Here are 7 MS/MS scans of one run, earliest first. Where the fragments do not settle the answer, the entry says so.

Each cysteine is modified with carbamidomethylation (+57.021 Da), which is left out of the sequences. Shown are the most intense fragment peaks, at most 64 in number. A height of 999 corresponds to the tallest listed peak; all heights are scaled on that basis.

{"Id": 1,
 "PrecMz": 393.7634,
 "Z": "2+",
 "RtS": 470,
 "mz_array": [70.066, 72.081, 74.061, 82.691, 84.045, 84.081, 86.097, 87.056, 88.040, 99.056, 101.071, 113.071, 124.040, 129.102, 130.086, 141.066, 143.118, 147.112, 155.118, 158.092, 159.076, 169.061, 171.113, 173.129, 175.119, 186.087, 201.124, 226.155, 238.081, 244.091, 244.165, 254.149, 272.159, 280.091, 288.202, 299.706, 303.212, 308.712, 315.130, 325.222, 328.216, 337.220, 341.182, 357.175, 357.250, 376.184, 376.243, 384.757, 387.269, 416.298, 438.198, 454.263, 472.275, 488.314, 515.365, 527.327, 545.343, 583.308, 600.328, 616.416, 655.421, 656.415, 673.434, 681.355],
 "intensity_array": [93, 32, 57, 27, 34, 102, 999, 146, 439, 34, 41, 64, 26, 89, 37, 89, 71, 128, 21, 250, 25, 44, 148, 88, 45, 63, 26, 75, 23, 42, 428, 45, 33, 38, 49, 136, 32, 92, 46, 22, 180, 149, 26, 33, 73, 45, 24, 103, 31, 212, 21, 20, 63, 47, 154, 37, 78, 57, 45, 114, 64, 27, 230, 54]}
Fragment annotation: 175.119 (y1+); 288.202 (y2+); 387.269 (y3+); 515.365 (y4+); 616.416 (y5+); 308.712 (y5++); 673.434 (y6+); 337.220 (y6++); 171.113 (b2+); 272.159 (b3+); 158.092 (y1-NH3+); 299.706 (y5-H2O++); 655.421 (y6-H2O+); 656.415 (y6-NH3+); 328.216 (y6-H2O++); 254.149 (b3-H2O+); 143.118 (a2+); 244.165 (a3+); 384.757 (precursor-H2O++); 141.066 (internal-GT-H2O); 159.076 (internal-GT); 72.081 (imm(V)); 74.061 (imm(T)); 84.081 (imm(K-NH3)); 86.097 (imm(L/I))
Match: LGTKVLR [0.90]

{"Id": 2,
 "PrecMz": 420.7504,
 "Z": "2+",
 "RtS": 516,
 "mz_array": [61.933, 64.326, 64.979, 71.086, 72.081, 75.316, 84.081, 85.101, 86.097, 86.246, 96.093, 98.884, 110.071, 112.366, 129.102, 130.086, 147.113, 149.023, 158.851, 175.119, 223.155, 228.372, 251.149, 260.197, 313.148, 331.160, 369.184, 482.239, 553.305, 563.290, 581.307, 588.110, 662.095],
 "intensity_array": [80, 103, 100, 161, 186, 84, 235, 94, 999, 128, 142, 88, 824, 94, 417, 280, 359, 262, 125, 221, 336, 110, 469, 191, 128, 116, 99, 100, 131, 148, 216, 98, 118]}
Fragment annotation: 147.113 (y1+); 260.197 (y2+); 251.149 (b2+); 482.239 (b5+); 581.307 (b6+); 129.102 (y1-H2O+); 130.086 (y1-NH3+); 563.290 (b6-H2O+); 223.155 (a2+); 331.160 (internal-SGSV); 72.081 (imm(V)); 84.081 (imm(K-NH3)); 86.097 (imm(L/I)); 110.071 (imm(H))
Match: HLSGSVIK [0.70]

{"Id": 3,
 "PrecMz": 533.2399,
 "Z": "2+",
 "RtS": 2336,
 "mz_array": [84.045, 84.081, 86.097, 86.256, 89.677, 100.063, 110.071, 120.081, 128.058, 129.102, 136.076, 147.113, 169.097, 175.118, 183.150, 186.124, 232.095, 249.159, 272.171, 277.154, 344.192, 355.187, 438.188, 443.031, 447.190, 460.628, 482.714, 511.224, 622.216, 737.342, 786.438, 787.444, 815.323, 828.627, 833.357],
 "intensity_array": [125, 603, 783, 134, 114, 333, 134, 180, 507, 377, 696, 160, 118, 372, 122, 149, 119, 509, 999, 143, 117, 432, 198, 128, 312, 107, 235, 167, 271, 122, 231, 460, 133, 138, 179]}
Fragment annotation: none
Match: none found

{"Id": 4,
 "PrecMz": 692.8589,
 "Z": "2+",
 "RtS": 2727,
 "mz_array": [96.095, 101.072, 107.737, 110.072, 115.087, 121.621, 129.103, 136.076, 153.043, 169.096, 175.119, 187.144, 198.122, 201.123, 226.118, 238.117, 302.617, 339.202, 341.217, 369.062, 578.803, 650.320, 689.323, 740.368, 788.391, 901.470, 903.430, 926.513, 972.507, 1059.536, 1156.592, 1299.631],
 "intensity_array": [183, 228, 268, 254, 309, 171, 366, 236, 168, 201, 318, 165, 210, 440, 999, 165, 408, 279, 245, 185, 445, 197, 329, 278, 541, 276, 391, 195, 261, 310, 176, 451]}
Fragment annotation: 689.323 (y7+); 788.391 (y8+); 901.470 (y9+); 972.507 (y10+); 1059.536 (y11+); 1156.592 (y12+); 578.803 (y12++); 129.103 (y1-H2O+); 201.123 (a2+); 101.072 (imm(Q))
Match: DLPSALVNQGGGEK [0.90]

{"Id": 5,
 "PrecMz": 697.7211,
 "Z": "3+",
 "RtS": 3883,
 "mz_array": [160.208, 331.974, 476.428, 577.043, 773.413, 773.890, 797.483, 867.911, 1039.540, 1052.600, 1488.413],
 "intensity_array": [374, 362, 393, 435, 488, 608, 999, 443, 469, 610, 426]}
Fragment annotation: 797.483 (y7+); 1052.600 (y10+); 1039.540 (b9+)
Match: LDRDVTIPEPSAPGELLIR [0.60]

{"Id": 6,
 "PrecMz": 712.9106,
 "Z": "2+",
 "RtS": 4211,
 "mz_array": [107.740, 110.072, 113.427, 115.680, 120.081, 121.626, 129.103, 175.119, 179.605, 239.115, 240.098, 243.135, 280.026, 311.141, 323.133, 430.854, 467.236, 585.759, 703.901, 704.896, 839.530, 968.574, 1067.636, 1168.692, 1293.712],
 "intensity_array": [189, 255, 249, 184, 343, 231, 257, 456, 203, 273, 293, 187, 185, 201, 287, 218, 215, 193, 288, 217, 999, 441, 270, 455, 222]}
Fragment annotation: 175.119 (y1+); 839.530 (y7+); 968.574 (y8+); 1067.636 (y9+); 1168.692 (y10+); 239.115 (b2-H2O+); 240.098 (b2-NH3+); 703.901 (precursor-H2O++); 243.135 (internal-EI)
Match: QQTVEPLVEILR [0.90]

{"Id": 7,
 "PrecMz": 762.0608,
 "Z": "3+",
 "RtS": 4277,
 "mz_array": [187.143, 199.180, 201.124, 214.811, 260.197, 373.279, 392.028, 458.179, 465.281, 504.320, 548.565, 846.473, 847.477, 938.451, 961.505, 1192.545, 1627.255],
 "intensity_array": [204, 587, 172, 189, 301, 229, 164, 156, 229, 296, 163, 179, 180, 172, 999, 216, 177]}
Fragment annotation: 260.197 (y2+); 373.279 (y3+); 187.143 (y3++); 504.320 (y4+); 846.473 (y7+); 961.505 (y8+); 465.281 (b4+); 199.180 (a2+); 847.477 (y7+ isotope)
Match: IITHPNFNGNTLDNDIMLIK with an M+1 precursor [0.90]

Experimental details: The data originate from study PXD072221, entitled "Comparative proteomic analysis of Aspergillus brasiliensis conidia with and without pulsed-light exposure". The sample was sourced from Aspergillus brasiliensis CBS 101740. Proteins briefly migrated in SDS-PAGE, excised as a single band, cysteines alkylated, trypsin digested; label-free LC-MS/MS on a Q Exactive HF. Conditions of this sample: strain: CBS 101740; material: conidia; treatment: pulsed light; dose: 1.24 J/cm2. Digestion enzyme: trypsin. Mass spectrometer used: Q Exactive HF.